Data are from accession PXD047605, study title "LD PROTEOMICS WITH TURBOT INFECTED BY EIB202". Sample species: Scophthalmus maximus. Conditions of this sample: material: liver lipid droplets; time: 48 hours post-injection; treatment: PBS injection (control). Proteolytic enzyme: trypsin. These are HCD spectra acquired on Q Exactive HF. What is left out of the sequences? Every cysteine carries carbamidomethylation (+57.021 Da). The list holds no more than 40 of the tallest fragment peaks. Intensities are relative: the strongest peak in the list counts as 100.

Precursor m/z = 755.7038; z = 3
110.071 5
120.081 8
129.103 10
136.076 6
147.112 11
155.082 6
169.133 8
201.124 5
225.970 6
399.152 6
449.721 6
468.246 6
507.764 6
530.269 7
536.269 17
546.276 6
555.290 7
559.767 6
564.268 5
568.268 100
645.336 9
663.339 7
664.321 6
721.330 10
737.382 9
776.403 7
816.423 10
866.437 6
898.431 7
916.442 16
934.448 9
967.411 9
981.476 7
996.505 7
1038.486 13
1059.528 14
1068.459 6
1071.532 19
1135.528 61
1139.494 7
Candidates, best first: {"VSLEFSPSSPVPGDETTM(+15.99)QLK": "90%"}
Elemental formula: C98H157N23O36S | Share of listed intensity explained: 67% | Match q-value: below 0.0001 | Precursor neutral mass: 2264.090 Da
Interpreted peaks:
120.08	imm. F
129.10	y(1)-H2O
147.11	y(1)
155.08	internal PG
201.12	internal SL
399.15	internal PGDE
468.25	internal PSSPV
536.27	y(10)-CH4SO^2
568.27	y(10)^2
645.34	b(6)-H2O
663.34	b(6)
737.38	y(6)
866.44	y(7)
916.44	b(9)-H2O
934.45	b(9)
1038.49	y(9)
1071.53	y(10)-CH4SO
1135.53	y(10)